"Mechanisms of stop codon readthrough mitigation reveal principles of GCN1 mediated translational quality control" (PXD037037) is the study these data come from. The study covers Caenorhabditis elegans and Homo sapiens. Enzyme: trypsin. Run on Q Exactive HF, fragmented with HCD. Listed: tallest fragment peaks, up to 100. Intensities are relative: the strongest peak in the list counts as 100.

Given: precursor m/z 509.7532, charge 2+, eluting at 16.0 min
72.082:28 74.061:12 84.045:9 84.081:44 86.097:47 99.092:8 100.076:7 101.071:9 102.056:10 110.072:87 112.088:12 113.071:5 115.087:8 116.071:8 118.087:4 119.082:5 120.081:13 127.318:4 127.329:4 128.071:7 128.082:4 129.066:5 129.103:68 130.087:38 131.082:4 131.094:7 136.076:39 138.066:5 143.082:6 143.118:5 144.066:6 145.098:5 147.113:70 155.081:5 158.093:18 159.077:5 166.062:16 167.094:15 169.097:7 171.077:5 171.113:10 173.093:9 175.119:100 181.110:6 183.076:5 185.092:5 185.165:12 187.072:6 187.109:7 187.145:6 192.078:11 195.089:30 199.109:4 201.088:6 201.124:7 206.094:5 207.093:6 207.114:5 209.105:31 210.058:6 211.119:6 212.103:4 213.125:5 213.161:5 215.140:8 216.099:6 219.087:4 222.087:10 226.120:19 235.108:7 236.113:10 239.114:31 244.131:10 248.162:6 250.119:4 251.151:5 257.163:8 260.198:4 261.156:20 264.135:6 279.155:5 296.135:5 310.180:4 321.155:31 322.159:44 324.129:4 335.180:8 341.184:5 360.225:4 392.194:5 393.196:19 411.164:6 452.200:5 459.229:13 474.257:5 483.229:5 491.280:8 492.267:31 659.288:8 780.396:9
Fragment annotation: 147.113 = y1; 261.156 = y2; 360.225 = y3; 780.396 = y7; 459.229 = y8 2+; 239.114 = b2; 296.135 = b3; 411.164 = b4; 659.288 = b6; 129.103 = y1-H2O; 130.087 = y1-NH3; 244.131 = y2-NH3; 74.061 = a1; 211.119 = a2; 72.082 = imm. V; 84.081 = imm. K-NH3; 110.072 = imm. H; 120.081 = imm. F
Possible identities: {"THGDTFVNK": "99%"}
PTMs: none; Elemental formula: C44H67N13O15; Precursor error: +3.8 ppm; Matched intensity: 35%; Backbone bonds with an ion: 7 of 8; Protein: BCAS3 WD40 domain-containing protein (CELE_F56C9.10, A0A486WY26); Protein positions: 586-594; Taxon: Caenorhabditis elegans; Measured neutral mass: 1017.492 Da; Order taken from the database: T5-F6